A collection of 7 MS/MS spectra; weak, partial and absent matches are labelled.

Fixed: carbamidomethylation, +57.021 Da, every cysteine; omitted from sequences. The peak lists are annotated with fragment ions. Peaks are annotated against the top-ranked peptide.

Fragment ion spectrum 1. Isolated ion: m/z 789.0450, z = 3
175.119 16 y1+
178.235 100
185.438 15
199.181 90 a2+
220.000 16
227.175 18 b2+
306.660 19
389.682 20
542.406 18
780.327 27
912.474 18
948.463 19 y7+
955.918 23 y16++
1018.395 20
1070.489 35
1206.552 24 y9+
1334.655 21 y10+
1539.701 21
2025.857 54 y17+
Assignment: LILDSSADSEKEEDMVEWLR
Chance of being right: 0.90

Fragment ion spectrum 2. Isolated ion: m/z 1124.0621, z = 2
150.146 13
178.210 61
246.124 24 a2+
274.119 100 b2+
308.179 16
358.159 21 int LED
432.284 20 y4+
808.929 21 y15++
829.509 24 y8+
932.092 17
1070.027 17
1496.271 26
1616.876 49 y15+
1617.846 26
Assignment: SWLEDPGVEEFEGLNLTALK
Chance of being right: 0.60
Other contenders: something else 0.40

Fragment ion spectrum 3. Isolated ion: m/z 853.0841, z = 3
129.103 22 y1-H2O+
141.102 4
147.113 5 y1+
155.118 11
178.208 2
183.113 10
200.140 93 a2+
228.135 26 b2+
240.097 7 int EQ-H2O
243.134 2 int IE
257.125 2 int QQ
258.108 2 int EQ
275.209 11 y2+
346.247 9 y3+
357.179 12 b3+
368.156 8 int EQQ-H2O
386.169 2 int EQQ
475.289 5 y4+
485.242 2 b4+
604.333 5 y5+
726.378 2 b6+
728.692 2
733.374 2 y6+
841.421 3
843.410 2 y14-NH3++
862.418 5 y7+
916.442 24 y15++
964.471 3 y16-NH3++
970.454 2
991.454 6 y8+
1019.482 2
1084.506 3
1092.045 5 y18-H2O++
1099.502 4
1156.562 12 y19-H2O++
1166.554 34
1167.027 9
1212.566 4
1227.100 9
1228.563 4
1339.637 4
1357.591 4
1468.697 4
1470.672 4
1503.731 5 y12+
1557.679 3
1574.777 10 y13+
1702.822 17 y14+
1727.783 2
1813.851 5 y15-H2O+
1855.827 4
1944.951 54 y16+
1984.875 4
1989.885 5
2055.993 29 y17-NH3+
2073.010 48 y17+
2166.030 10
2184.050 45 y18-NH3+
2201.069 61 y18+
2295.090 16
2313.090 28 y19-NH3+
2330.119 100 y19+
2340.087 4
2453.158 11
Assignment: NIEQQLEQARDQLEEEEEAKK
Chance of being right: 0.99

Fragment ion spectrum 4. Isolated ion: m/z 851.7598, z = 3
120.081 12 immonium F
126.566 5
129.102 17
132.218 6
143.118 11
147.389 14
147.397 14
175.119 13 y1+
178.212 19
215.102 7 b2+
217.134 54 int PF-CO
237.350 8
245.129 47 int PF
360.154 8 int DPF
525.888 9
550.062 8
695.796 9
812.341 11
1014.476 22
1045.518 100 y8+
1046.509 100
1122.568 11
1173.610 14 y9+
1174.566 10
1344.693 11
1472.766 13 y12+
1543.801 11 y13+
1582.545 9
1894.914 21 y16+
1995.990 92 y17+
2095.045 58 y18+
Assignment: VDPFVTSYTAEGLKPYTAYQFR
Chance of being right: 0.90

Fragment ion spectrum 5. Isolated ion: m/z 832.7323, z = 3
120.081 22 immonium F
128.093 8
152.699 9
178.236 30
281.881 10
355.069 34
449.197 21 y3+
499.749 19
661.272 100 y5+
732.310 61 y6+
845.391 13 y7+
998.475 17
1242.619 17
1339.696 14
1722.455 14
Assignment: QLFIGQENGTVSEFTLAPDCNR
Chance of being right: 0.60
Other contenders: something else 0.40

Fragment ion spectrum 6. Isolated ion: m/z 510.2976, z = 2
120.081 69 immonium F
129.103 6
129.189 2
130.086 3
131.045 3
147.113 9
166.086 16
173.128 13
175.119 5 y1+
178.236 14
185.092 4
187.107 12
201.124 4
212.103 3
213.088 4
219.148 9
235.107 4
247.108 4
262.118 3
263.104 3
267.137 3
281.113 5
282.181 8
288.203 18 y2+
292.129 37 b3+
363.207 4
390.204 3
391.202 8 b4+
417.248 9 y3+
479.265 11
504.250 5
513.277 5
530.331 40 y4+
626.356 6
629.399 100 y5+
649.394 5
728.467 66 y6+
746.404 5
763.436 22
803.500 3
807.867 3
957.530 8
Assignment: SGFVVLELR
Chance of being right: 0.99

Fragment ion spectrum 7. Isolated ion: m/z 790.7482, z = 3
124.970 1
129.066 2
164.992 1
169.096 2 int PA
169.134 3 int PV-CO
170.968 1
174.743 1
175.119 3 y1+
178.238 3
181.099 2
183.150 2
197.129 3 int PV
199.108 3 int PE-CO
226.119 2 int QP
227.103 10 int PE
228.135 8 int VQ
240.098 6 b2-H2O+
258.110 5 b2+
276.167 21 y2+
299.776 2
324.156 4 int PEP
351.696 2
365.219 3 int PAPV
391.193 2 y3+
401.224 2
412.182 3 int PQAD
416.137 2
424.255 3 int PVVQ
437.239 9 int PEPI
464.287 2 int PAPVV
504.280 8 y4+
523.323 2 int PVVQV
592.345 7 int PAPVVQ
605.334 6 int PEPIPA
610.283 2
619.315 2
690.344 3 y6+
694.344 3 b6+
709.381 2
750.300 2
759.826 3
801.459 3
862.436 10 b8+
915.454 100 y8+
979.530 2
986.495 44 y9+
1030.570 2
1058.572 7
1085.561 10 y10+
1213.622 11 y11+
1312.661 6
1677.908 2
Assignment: EQPEPIPAPVVQVAPQADIDTR
Chance of being right: 0.99

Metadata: Species listed for the study: Spodoptera frugiperda and Trichoplusia ni. For digestion, trypsin was used. Charge deconvolution was applied to those fragments whose charge was readable.